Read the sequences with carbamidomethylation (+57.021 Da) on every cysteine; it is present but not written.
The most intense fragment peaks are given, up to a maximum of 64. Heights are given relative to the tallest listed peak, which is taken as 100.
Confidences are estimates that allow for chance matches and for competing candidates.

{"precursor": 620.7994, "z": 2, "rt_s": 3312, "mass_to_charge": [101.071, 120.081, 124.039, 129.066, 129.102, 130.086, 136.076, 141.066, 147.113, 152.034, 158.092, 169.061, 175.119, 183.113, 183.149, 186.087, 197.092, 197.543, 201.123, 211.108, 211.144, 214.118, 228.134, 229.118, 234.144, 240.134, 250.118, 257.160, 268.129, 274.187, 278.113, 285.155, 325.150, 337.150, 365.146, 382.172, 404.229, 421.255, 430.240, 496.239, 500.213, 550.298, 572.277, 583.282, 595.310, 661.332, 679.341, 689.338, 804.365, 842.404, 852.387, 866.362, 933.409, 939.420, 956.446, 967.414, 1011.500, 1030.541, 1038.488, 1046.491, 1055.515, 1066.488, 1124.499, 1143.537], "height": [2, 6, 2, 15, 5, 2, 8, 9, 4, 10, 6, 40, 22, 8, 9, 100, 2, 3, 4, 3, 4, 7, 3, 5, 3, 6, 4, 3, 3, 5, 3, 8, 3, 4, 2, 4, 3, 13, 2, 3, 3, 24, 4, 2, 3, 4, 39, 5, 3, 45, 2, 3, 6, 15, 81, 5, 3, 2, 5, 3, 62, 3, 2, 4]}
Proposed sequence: GQVNYEEFVR
Confidence: confident
Calculated mass: 1239.5884 Da; Error: -3.3 ppm; Bond coverage: 8 of 9; Protein's organism: Homo sapiens
Fragment assignments: b(2) = 186.087 | y(7) = 956.446 | y(8) = 1055.515 | y(6) = 842.404 | b(2)-NH3 = 169.061 | y(5) = 679.341 | y(4) = 550.298 | y(1) = 175.119 | y(7)-NH3 = 939.420 | y(3) = 421.255 | b(3) = 285.155 | immonium Y = 136.076 | int. VN = 214.118 | a(2) = 158.092 | immonium F = 120.081 | b(8) = 967.414 | y(2) = 274.187 | y(8)-NH3 = 1038.488 | int. NY-CO = 250.118 | y(5)-H2O = 661.332 | b(4)-NH3 = 382.172 | a(3) = 257.160 | b(9) = 1066.488 | y(3)-NH3 = 404.229 | int. QV = 228.134 | int. NY = 278.113 | b(3)-NH3 = 268.129 | y(9)-H2O^2 = 583.282 | immonium Q = 101.071

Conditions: The biological source of the sample is Homo sapiens. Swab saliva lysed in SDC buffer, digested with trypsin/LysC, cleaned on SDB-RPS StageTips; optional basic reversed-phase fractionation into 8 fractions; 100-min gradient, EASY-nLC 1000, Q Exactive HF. The sample: material: saliva; clinical group: healthy; fraction: 6. Fragment ions were generated by HCD.